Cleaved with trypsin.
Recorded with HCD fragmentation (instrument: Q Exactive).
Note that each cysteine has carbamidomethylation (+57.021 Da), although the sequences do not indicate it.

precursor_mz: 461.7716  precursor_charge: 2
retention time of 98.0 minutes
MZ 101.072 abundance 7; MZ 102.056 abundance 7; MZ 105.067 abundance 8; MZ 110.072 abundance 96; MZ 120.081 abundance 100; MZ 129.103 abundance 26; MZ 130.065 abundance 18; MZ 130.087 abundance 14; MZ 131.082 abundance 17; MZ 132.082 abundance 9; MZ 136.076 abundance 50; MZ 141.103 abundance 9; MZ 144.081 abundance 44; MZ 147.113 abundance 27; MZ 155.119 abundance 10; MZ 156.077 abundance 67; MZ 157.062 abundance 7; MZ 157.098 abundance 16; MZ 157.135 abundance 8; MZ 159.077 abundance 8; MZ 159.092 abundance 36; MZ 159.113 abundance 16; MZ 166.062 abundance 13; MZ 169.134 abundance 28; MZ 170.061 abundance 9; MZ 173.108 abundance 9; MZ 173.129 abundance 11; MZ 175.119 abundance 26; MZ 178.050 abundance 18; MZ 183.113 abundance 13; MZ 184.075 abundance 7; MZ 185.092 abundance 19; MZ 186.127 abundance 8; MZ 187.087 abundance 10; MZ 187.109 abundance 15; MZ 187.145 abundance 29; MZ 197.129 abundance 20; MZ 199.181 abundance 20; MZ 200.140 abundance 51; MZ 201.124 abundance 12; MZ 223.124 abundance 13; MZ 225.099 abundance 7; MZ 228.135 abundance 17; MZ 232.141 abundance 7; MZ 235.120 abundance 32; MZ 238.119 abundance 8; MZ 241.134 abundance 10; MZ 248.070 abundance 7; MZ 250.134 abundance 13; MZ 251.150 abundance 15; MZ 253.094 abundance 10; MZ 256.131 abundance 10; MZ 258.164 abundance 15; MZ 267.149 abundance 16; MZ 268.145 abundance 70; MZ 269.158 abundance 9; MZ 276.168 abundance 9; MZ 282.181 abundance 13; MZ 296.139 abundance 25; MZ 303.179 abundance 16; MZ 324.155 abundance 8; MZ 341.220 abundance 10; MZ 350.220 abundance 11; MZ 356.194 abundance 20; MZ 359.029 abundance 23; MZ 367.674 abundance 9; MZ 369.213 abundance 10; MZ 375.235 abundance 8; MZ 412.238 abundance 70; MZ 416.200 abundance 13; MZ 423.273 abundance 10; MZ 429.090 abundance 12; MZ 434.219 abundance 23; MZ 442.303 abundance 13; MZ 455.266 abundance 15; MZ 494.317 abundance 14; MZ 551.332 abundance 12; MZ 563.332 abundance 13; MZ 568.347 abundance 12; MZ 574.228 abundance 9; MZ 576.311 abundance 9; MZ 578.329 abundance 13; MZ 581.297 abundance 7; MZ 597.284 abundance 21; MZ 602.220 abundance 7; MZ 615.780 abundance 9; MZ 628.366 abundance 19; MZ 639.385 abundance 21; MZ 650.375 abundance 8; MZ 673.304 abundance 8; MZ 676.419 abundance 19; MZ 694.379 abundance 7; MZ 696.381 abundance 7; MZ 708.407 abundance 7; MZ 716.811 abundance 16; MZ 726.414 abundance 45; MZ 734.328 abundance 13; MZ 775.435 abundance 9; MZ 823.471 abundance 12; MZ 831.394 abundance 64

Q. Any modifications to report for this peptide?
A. The answer is no.

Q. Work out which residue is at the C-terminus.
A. Histidine, H.

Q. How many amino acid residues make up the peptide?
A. Residue count: 9.

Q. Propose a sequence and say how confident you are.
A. VPSALVSLH
P(correct): 99%

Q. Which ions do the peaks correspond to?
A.
H immonium 110.072
y1 156.077
a2 169.134
b2 197.129
y4^2 228.135
internal PSA-H2O 238.119
y2-H2O 251.150
internal PSA 256.131
y2 269.158
y3 356.194
internal PSAL 369.213
y8^2 412.238
y4 455.266
y5 568.347
y6 639.385
y7-H2O 708.407
y7 726.414
y8 823.471

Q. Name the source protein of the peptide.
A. Vir like m6A methyltransferase associated (VIRMA, A0A1D5PLG6, Gallus gallus), residues 1041 to 1049.